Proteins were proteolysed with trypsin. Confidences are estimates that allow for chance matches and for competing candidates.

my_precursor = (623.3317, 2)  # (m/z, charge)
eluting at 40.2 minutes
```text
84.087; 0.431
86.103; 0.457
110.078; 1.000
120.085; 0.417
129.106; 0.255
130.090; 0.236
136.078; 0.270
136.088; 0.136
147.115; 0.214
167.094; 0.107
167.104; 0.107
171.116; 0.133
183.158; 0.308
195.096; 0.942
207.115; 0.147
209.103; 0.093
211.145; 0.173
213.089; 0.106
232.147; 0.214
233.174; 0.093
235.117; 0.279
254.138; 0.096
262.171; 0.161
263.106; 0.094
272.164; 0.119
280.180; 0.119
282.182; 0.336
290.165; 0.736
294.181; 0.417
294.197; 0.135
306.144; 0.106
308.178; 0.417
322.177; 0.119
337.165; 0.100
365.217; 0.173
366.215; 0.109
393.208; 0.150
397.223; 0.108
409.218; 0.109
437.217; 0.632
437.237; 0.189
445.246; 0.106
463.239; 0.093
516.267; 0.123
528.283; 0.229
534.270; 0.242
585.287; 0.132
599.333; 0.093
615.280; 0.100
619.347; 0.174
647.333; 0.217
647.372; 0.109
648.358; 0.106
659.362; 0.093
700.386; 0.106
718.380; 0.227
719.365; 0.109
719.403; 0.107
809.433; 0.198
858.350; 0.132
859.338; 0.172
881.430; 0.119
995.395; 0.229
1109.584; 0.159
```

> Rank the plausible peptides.
HGIEPIAYAFK
Confidence: secure

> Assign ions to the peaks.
[(130.090, "y1-17"), (136.078, "immonium Y"), (147.115, "y1"), (167.094, "a2"), (280.180, "a3"), (282.182, "int(PIA)"), (290.165, "b3-18"), (294.181, "y2"), (306.144, "int(AYA)"), (308.178, "b3"), (365.217, "y3"), (409.218, "a4"), (437.217, "b4"), (445.246, "int(PIAY)"), (516.267, "b5-18"), (528.283, "y4"), (534.270, "b5"), (599.333, "y5"), (619.347, "a6"), (647.333, "b6"), (700.386, "b7-18"), (718.380, "b7"), (809.433, "y7"), (881.430, "b8")]

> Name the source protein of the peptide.
DNA polymerase III subunit alpha (dnaE, A0ABD7CDV3, Helicobacter pylori), residues 687 to 697 (not unique: other genes encoding it, 6).